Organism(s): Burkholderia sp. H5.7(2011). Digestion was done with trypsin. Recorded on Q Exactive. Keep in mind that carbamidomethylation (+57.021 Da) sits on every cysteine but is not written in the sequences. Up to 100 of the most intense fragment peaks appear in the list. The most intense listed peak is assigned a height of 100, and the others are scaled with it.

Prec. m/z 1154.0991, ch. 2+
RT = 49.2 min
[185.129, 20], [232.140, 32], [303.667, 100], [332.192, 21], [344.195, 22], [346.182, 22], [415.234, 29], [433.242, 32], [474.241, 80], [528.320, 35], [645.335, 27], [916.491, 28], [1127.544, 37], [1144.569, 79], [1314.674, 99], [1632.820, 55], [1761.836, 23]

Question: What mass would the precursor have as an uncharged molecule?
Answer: Using (m/z − 1.00728) × 2, the mass is 2306.184 Da.

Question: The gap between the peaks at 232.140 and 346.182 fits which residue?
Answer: A residue mass of 114.043, that of asparagine (N), matches the observed gap of 114.042.

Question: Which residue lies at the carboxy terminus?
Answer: Residue: arginine (R).

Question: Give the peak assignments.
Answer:
* 232.140 = y2 +GR
* 346.182 = y3 +N
* 474.241 = y4 +Q
* 645.335 = y5 +K(+43.01)
* 916.491 = y8 +GTL
* 1144.569 = y10 +NN
* 1314.674 = y12 +GI
* 1632.820 = y15 +NGF
* 1761.836 = y16 +E
* 185.129 = b2 +AI
* 332.192 = b3 +F
* 433.242 = b4 +T
* 1127.544 = y10-NH3
* 415.234 = b4-H2O
* 528.320 = b5-H2O

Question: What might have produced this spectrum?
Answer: {"AIFTLENGFGINNGTLK(+43.01)QNGR": "fairly high, 90%"}

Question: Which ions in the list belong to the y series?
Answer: y2, y3, y4, y5, y8, y10, y12, y15 and y16.

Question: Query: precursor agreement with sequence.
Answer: The mass error is +3.0 ppm, as the calculated m/z is 1154.0956.

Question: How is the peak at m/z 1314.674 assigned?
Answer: m/z 1314.674 is due to y12, that is, the last 12 residues (GINNGTLKQNGR), charge 1+.